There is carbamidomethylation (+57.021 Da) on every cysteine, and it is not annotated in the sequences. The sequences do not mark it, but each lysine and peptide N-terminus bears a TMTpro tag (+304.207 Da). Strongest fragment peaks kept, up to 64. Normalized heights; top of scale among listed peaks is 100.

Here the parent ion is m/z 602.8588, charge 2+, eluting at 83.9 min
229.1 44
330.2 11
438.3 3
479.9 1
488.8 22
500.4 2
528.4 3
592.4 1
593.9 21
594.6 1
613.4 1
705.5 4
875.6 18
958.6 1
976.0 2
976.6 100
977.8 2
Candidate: AESIGLTPL
How sure: probable, 95%
Modified residues: only the fixed ones
Calculated monoisotopic mass: 1203.7035 Da
Mass error: -0.4 ppm
Intensity explained: 86%
Bonds covered: 4 of 8
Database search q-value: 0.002
From protein: Indole-3-glycerol phosphate synthase (trpC, A0A5P2DGP0)
Species: Streptomyces venezuelae
Specificity: one end was not made by the enzyme
Residues whose order the peaks leave open: A1-S3, G5-L6, P8-L9
Peaks accounted for: [(229.1, "y2"), (330.2, "y3"), (500.4, "y5"), (592.4, "b3"), (593.9, "precursor-H2O(2+)"), (613.4, "y6"), (705.5, "b4"), (875.6, "b6"), (958.6, "b7-H2O"), (976.6, "b7"), (977.8, "b7 isotope")]

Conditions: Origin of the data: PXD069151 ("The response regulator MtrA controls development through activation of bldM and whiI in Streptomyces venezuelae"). The sample was prepared from Streptomyces venezuelae. Conditions of this sample: strain: NRRL B-65442; material: mycelium from agar colonies; time: 5 days; mixed channels: wild type and mtrA deletion, each on MYM agar and R2YE agar; genome: NZ_CP018074.1. Cleaved with trypsin. Fragment spectra were generated by CID and measured on Orbitrap Eclipse. Expect fragment mass errors of up to 0.5 m/z.